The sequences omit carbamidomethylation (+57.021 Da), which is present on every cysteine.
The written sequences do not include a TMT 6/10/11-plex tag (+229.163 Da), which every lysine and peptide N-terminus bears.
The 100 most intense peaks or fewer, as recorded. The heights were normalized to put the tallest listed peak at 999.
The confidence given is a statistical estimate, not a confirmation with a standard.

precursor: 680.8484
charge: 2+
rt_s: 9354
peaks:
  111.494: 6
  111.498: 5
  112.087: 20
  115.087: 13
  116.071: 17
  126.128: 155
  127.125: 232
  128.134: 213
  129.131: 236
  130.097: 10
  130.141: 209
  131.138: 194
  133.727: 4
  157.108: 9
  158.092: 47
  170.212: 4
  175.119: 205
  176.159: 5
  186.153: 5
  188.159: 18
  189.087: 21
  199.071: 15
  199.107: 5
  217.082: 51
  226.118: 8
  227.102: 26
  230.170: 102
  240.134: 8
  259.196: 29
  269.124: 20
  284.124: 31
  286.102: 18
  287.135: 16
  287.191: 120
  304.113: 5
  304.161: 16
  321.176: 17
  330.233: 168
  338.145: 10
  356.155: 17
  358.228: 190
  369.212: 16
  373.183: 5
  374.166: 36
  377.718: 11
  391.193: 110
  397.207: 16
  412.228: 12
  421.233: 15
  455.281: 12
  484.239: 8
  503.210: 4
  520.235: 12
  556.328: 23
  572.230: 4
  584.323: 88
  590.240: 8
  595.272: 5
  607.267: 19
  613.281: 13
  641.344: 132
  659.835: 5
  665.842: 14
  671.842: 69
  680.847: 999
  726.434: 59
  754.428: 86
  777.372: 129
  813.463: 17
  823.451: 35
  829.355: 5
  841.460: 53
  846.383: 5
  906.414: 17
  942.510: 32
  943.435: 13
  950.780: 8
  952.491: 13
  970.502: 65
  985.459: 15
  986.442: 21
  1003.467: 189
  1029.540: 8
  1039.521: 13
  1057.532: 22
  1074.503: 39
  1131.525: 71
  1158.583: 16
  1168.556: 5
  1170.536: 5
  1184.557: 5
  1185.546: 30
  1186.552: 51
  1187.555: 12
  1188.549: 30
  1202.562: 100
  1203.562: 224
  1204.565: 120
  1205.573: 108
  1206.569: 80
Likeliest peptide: GAPEGLSESER (confidence 99%)
Modifications: only the fixed ones | Calculated mass: 1359.6833 Da | Intensity explained: 81% | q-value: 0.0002 | Observed mass: 1359.682 Da | Residues whose order the peaks leave open: none
Labelled peaks: 175.119 (y1+), 304.161 (y2+), 391.193 (y3+), 520.235 (y4+), 607.267 (y5+), 777.372 (y7+), 906.414 (y8+), 1003.467 (y9+), 1074.503 (y10+), 287.191 (b1+), 358.228 (b2+), 455.281 (b3+), 584.323 (b4+), 641.344 (b5+), 754.428 (b6+), 841.460 (b7+), 970.502 (b8+), 1057.532 (b9+), 157.108 (y1-H2O+), 158.092 (y1-NH3+), 287.135 (y2-NH3+), 373.183 (y3-H2O+), 374.166 (y3-NH3+), 503.210 (y4-NH3+), 590.240 (y5-NH3+), 985.459 (y9-H2O+), 986.442 (y9-NH3+), 823.451 (b7-H2O+), 952.491 (b8-H2O+), 1039.521 (b9-H2O+), 1168.556 (b10-H2O+), 259.196 (a1+), 330.233 (a2+), 556.328 (a4+), 726.434 (a6+), 813.463 (a7+), 942.510 (a8+), 1029.540 (a9+), 671.842 (precursor-H2O++), 680.847 (precursor++), 189.087 (int. SE-CO), 199.071 (int. SE-H2O), 199.107 (int. PE-CO), 217.082 (int. SE), 227.102 (int. PE), 284.124 (int. PEG), 286.102 (int. SES-H2O), 304.113 (int. SES), 397.207 (int. PEGL), 484.239 (int. PEGLS), 613.281 (int. PEGLSE), 112.087 (imm(R-NH3)), 230.170 (intact tag), 126.128 (reporter ion), 127.125 (reporter ion), 128.134 (reporter ion), 129.131 (reporter ion), 130.141 (reporter ion), 131.138 (reporter ion)

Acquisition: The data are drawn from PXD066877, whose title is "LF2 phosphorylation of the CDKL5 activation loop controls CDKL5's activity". The sample under study is from Chlamydomonas reinhardtii. Experimental condition: method: TMT 6-plex, Q Exactive Plus. The digest was prepared with trypsin. Acquired with HCD fragmentation.